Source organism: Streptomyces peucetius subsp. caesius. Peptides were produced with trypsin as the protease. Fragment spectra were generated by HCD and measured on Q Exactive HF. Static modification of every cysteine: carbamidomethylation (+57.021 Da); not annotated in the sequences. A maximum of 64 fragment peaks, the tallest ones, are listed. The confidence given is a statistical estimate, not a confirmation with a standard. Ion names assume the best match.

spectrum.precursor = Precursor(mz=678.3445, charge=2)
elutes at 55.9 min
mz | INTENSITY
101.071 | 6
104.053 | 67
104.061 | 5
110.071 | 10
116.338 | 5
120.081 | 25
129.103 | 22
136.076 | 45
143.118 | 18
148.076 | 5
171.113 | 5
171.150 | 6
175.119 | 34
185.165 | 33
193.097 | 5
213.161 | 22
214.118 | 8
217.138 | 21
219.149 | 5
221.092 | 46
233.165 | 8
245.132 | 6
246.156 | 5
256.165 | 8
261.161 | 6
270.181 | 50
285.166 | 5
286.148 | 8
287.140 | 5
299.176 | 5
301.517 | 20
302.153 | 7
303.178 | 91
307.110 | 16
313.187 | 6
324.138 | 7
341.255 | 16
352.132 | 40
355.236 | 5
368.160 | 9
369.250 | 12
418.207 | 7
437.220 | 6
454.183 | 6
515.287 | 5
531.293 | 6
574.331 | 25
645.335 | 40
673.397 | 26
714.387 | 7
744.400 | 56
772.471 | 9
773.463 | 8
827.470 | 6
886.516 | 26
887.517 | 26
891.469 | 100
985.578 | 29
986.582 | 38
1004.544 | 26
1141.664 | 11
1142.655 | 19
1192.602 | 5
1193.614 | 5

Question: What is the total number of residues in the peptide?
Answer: 11 residues in total.

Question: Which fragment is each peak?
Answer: 175.119 [y1 +R], 303.178 [y2 +Q], 418.207 [y3 +D], 531.293 [y4 +L], 645.335 [y5 +N], 744.400 [y6 +V], 891.469 [y7 +F], 1004.544 [y8 +I], 221.092 [b2 +YG], 352.132 [b3 +M], 285.166 [y2-H2O], 286.148 [y2-NH3], 193.097 [a2], 324.138 [a3], 214.118 [int VN], 217.138 [int MI-CO], 233.165 [int IF-CO], 245.132 [int MI], 261.161 [int IF], 302.153 [int GMI], 101.071 [imm(Q)], 104.053 [imm(M)], 120.081 [imm(F)], 136.076 [imm(Y)]

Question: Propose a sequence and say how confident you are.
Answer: YGMIFVNLDQR
Chance of being right: 99%
Alternative assignments: none found
Apparently also in the isolation window: VLGVVNVVGSAIAR (2+), giving 213.161 [b2], 246.156 [y2], 270.181 [b3], 369.250 [b4], 574.331 [y6], 673.397 [y7], 772.471 [y8], 886.516 [y9], 985.578 [y10], 1141.664 [y12]